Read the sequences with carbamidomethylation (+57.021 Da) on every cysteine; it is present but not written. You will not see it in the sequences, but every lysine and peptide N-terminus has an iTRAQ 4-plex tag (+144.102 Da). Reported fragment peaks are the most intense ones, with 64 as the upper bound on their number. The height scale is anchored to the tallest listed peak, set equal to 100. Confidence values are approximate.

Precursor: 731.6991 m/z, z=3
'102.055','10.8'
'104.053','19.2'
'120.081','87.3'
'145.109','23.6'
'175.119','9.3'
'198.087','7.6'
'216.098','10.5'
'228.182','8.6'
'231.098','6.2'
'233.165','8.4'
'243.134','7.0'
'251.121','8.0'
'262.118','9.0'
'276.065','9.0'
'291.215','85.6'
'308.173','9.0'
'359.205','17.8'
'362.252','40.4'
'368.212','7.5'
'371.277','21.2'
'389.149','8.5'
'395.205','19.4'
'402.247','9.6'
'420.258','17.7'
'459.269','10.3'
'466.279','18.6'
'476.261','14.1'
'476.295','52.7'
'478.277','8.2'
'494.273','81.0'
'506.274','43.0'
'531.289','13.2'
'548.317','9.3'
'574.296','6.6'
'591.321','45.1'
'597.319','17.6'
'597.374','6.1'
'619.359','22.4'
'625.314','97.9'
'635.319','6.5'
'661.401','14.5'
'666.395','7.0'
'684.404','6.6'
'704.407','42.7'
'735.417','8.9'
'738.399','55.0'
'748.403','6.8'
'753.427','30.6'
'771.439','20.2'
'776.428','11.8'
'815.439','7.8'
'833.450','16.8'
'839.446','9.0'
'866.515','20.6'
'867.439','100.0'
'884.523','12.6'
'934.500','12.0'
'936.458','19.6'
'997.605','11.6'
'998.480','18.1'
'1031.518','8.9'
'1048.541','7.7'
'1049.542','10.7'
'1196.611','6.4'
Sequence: YSVMLEMFNTELDNAK 0.99
Modified residues: only the fixed ones; Chemical formula: C91[13C]6H153N21[15N]2O30S2; Calculated mass: 2192.0737 Da; Mass error: +0.8 ppm; Share of listed intensity explained: 69%; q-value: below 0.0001; Protein match: Dynein axonemal heavy chain 17 (Dnah17, Q69Z23); Protein positions: 542-557; Taxon: Mus musculus; Neutral mass: 2192.075 Da; Order not fixed by the main ion series: none
What each peak is: y1 (291.22), y2 (362.25), y3 (476.30), y4 (591.32), y5 (704.41), y6 (833.45), y7 (934.50), y8 (1048.54), b1 (308.17), b2 (395.21), b3 (494.27), b4 (625.31), b5 (738.40), b6 (867.44), b7 (998.48), y3-NH3 (459.27), y4-NH3 (574.30), y6-H2O (815.44), y8-NH3 (1031.52), b3-H2O (476.26), a3 (466.28), a4 (597.32), a6 (839.45), NT-H2O internal (198.09), NT internal (216.10), TE internal (231.10), LE internal (243.13), FN internal (262.12), immonium E (102.06), immonium M (104.05), immonium F (120.08), cleaved tag (145.11)

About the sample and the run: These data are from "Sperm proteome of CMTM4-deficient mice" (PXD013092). The origin of the sample is Mus musculus. Conditions of this sample: material: sperm; itraq mix: Cmtm4 knockout and wild type. Protein cleavage by trypsin. Tandem mass spectra were obtained on Q Exactive.